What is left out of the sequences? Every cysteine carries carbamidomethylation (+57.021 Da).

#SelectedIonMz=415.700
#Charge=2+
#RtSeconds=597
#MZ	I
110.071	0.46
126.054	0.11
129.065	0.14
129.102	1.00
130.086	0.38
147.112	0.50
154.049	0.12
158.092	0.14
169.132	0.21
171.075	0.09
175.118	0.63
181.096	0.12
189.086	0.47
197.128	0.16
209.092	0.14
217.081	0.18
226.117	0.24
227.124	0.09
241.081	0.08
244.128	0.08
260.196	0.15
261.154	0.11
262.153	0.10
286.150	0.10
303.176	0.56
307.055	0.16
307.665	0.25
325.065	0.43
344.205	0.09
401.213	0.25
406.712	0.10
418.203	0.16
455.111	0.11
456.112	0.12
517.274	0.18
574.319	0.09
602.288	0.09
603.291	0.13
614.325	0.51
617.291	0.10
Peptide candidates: {"SEPVDQR": "98%"}
Mods: none
Molecular formula: C33H55N11O14
Explained intensity: 35%
Source protein: Cytoskeleton-associated protein 2 (CKAP2, Q8WWK9)
Fragment ions: 175.118 -> y1, 303.176 -> y2, 418.203 -> y3, 517.274 -> y4, 614.325 -> y5, 307.665 -> y5++, 217.081 -> b2, 158.092 -> y1-NH3, 286.150 -> y2-NH3, 189.086 -> a2

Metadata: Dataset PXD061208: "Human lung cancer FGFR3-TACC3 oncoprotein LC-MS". Sample origin: Homo sapiens. The study looks for interaction partners that may mediate oncogenesis driven by the FGFR3-TACC3 fusion in lung cancer. FLAG immunoprecipitates from A549 cells expressing FGFR3 or one of two FGFR3-TACC3 fusion variants (FTS, FTL) were analysed by label-free quantitative proteomics. Recorded for this sample: strain: A549; material: cell lysate immunoprecipitate; extract: anti-FLAG immunoprecipitation. Digestion enzyme: trypsin. These are HCD spectra acquired on Orbitrap Exploris 480.